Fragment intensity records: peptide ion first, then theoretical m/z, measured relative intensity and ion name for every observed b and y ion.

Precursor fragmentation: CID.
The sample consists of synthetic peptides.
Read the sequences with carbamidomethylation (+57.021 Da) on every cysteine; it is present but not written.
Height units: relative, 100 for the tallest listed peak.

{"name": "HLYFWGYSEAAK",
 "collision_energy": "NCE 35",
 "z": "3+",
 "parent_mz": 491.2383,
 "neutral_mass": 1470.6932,
 "ms2": [[147.11, 2, "y1"], [218.15, 2, "y2"], [251.15, 1, "b2"], [253.13, 1, "y5++"], [281.14, 1, "b4++"], [289.19, 3, "y3"], [334.67, 21, "y6++"], [363.18, 31, "y7++"], [374.18, 100, "b5++"], [402.70, 25, "b6++"], [414.21, 3, "b3"], [418.23, 25, "y4"], [456.22, 11, "y8++"], [505.26, 43, "y5"], [527.74, 8, "b8++"], [529.75, 1, "y9++"], [561.28, 33, "b4"], [592.26, 8, "b9++"], [611.28, 2, "y10++"], [627.78, 7, "b10++"], [663.30, 10, "b11++"], [668.33, 31, "y6"], [725.35, 64, "y7"], [747.36, 24, "b5"], [804.38, 29, "b6"], [911.43, 1, "y8"], [967.45, 1, "b7"], [1054.48, 1, "b8"], [1058.49, 1, "y9"], [1183.52, 1, "b9"]]}

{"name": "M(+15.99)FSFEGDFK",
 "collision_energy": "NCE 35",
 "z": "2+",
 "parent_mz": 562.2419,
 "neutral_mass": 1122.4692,
 "ms2": [[294.18, 41, "y2"], [295.11, 41, "b2"], [298.14, 1, "y5++"], [371.67, 1, "y6++"], [382.14, 13, "b3"], [409.21, 3, "y3"], [415.19, 1, "y7++"], [466.23, 27, "y4"], [488.72, 1, "y8++"], [529.21, 3, "b4"], [595.27, 18, "y5"], [658.25, 8, "b5"], [715.28, 1, "b6"], [742.34, 41, "y6"], [829.37, 100, "y7"], [830.30, 51, "b7"], [976.44, 8, "y8"], [977.37, 5, "b8"]]}

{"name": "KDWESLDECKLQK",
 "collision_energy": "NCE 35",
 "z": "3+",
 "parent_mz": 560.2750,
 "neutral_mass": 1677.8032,
 "ms2": [[244.13, 2, "b2"], [275.17, 2, "y2"], [323.65, 1, "b5++"], [338.69, 13, "y5++"], [380.19, 1, "b6++"], [388.26, 5, "y3"], [403.22, 10, "y6++"], [430.21, 1, "b3"], [437.70, 1, "b7++"], [460.73, 8, "y7++"], [502.22, 1, "b8++"], [516.35, 4, "y4"], [517.27, 4, "y8++"], [560.79, 1, "y9++"], [582.24, 1, "b9++"], [625.31, 6, "y10++"], [646.28, 6, "b5"], [646.28, 6, "b10++"], [676.38, 8, "y5"], [702.83, 5, "b11++"], [718.35, 36, "y11++"], [759.37, 6, "b6"], [766.86, 17, "b12++"], [775.86, 100, "y12++"], [805.42, 7, "y6"], [874.39, 12, "b7"], [920.45, 8, "y7"], [1003.44, 4, "b8"], [1033.53, 1, "y8"], [1120.57, 2, "y9"], [1163.47, 2, "b9"], [1249.61, 1, "y10"], [1291.56, 1, "b10"], [1404.65, 1, "b11"]]}

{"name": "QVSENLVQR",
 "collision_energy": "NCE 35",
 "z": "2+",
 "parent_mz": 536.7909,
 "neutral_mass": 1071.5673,
 "ms2": [[175.12, 21, "y1"], [228.13, 20, "b2"], [258.17, 1, "y4++"], [303.18, 91, "y2"], [315.17, 3, "b3"], [315.19, 3, "y5++"], [379.71, 5, "y6++"], [402.25, 100, "y3"], [423.23, 55, "y7++"], [444.21, 3, "b4"], [472.76, 2, "y8++"], [515.33, 32, "y4"], [558.25, 1, "b5"], [629.37, 51, "y5"], [671.34, 6, "b6"], [758.42, 13, "y6"], [770.40, 6, "b7"], [845.45, 90, "y7"], [898.46, 6, "b8"], [944.52, 1, "y8"]]}

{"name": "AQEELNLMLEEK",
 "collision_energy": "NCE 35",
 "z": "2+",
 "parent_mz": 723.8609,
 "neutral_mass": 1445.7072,
 "ms2": [[276.16, 13, "y2"], [329.15, 9, "b3"], [381.71, 1, "y6++"], [405.20, 22, "y3"], [458.19, 11, "b4"], [495.27, 1, "y8++"], [518.28, 53, "y4"], [571.27, 20, "b5"], [624.31, 6, "y10++"], [649.32, 54, "y5"], [685.32, 12, "b6"], [688.34, 9, "y11++"], [762.41, 27, "y6"], [798.40, 21, "b7"], [876.45, 63, "y7"], [929.44, 22, "b8"], [989.53, 35, "y8"], [1042.52, 27, "b9"], [1118.58, 41, "y9"], [1171.57, 18, "b10"], [1247.62, 100, "y10"], [1300.61, 11, "b11"]]}

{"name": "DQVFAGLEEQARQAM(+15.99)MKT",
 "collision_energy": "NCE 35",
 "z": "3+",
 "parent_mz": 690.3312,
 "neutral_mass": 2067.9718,
 "ms2": [[244.09, 11, "b2"], [248.16, 1, "y2"], [299.14, 1, "y5++"], [343.16, 7, "b3"], [379.20, 1, "y3"], [441.22, 1, "y7++"], [476.74, 1, "y8++"], [490.23, 2, "b4"], [526.24, 1, "y4"], [540.77, 1, "y9++"], [561.27, 3, "b5"], [597.27, 1, "y5"], [605.29, 1, "y10++"], [618.29, 1, "b6"], [669.81, 3, "y11++"], [725.33, 1, "y6"], [726.35, 2, "y12++"], [731.37, 1, "b7"], [754.86, 16, "y13++"], [772.38, 1, "b14++"], [790.38, 30, "y14++"], [845.90, 1, "b15++"], [860.41, 1, "b8"], [863.92, 100, "y15++"], [881.43, 1, "y7"], [911.42, 1, "b16++"], [913.45, 91, "y16++"], [952.47, 1, "y8"], [975.46, 1, "b17++"], [977.48, 1, "y17++"], [989.46, 1, "b9"], [1080.53, 1, "y9"], [1117.52, 1, "b10"], [1188.55, 1, "b11"], [1209.57, 1, "y10"], [1508.72, 1, "y13"], [1579.76, 1, "y14"]]}

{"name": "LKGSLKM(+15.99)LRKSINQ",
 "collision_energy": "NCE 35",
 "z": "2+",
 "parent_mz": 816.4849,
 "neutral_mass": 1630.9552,
 "ms2": [[242.19, 2, "b2"], [261.12, 3, "y2"], [299.21, 1, "b3"], [374.20, 3, "y3"], [386.24, 3, "b4"], [444.27, 1, "b8++"], [461.24, 4, "y4"], [499.32, 11, "b5"], [503.28, 2, "y8++"], [522.32, 2, "b9++"], [567.33, 3, "y9++"], [586.37, 4, "b10++"], [589.33, 14, "y5"], [623.87, 4, "y10++"], [627.42, 14, "b6"], [629.89, 2, "b11++"], [667.38, 6, "y11++"], [686.43, 29, "b12++"], [695.90, 52, "y12++"], [743.45, 100, "b13++"], [745.43, 13, "y6"], [759.94, 8, "y13++"], [774.45, 1, "b7"], [858.52, 10, "y7"], [887.54, 5, "b8"], [1005.55, 19, "y8"], [1043.64, 9, "b9"], [1133.65, 11, "y9"], [1171.73, 9, "b10"], [1246.73, 3, "y10"], [1258.77, 2, "b11"], [1333.76, 2, "y11"], [1371.85, 5, "b12"], [1390.78, 6, "y12"], [1485.89, 1, "b13"]]}

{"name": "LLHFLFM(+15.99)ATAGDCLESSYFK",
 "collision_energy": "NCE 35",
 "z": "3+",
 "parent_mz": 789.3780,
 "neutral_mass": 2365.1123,
 "ms2": [[294.18, 9, "y2"], [316.16, 1, "y5++"], [364.23, 9, "b3"], [386.23, 1, "b6++"], [437.22, 2, "y7++"], [457.24, 23, "y3"], [495.27, 10, "b8++"], [511.30, 4, "b4"], [517.24, 19, "y8++"], [544.28, 35, "y4"], [545.79, 30, "b9++"], [581.31, 30, "b10++"], [603.26, 18, "y10++"], [609.82, 25, "b11++"], [624.39, 6, "b5"], [631.31, 70, "y5"], [667.33, 36, "b12++"], [689.30, 22, "y12++"], [724.82, 16, "y13++"], [747.35, 38, "b13++"], [760.35, 75, "y6"], [771.46, 100, "b6"], [803.89, 15, "b14++"], [868.41, 59, "b15++"], [871.87, 9, "y15++"], [873.44, 35, "y7"], [911.93, 35, "b16++"], [918.49, 15, "b7"], [928.42, 5, "y16++"], [955.44, 41, "b17++"], [989.53, 33, "b8"], [1001.95, 7, "y17++"], [1033.47, 32, "y8"], [1036.98, 25, "b18++"], [1090.58, 17, "b9"], [1127.02, 7, "y19++"], [1148.49, 22, "y9"], [1161.61, 8, "b10"], [1205.51, 87, "y10"], [1218.63, 6, "b11"], [1276.55, 29, "y11"], [1333.66, 9, "b12"], [1377.60, 7, "y12"], [1448.64, 1, "y13"]]}

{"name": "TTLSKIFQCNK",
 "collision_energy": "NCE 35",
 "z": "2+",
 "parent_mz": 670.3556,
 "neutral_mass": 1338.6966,
 "ms2": [[203.10, 3, "b2"], [261.16, 5, "y2"], [266.16, 1, "b5++"], [316.19, 2, "b3"], [348.66, 1, "y5++"], [403.22, 15, "b4"], [405.20, 1, "y6++"], [421.19, 25, "y3"], [469.25, 8, "y7++"], [512.77, 32, "y8++"], [531.31, 28, "b5"], [540.28, 1, "b9++"], [549.24, 21, "y4"], [569.31, 56, "y9++"], [597.30, 4, "b10++"], [619.83, 16, "y10++"], [644.40, 45, "b6"], [696.31, 91, "y5"], [791.47, 24, "b7"], [809.40, 100, "y6"], [919.52, 18, "b8"], [937.49, 29, "y7"], [1024.52, 43, "y8"], [1079.56, 7, "b9"], [1137.61, 15, "y9"], [1193.60, 11, "b10"], [1238.66, 1, "y10"]]}

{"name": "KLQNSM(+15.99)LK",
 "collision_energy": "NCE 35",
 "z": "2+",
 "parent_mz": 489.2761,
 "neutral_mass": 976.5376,
 "ms2": [[147.11, 12, "y1"], [242.19, 21, "b2"], [242.65, 21, "b4++"], [247.64, 3, "y4++"], [260.20, 14, "y2"], [359.68, 10, "b6++"], [368.69, 11, "y6++"], [370.24, 10, "b3"], [407.23, 10, "y3"], [425.23, 10, "y7++"], [484.29, 4, "b4"], [494.26, 4, "y4"], [571.32, 1, "b5"], [608.31, 45, "y5"], [718.36, 22, "b6"], [736.37, 88, "y6"], [831.44, 26, "b7"], [849.45, 100, "y7"]]}

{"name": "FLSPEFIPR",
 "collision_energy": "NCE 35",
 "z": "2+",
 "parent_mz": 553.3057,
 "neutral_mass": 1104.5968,
 "ms2": [[175.12, 1, "y1"], [261.16, 37, "b2"], [272.17, 12, "y2"], [331.19, 1, "y5++"], [348.19, 42, "b3"], [379.71, 26, "y6++"], [385.26, 5, "y3"], [423.23, 53, "y7++"], [445.24, 1, "b4"], [479.77, 1, "y8++"], [532.32, 6, "y4"], [574.29, 2, "b5"], [661.37, 3, "y5"], [721.36, 4, "b6"], [758.42, 74, "y6"], [834.44, 11, "b7"], [845.45, 100, "y7"], [931.49, 1, "b8"], [958.54, 2, "y8"]]}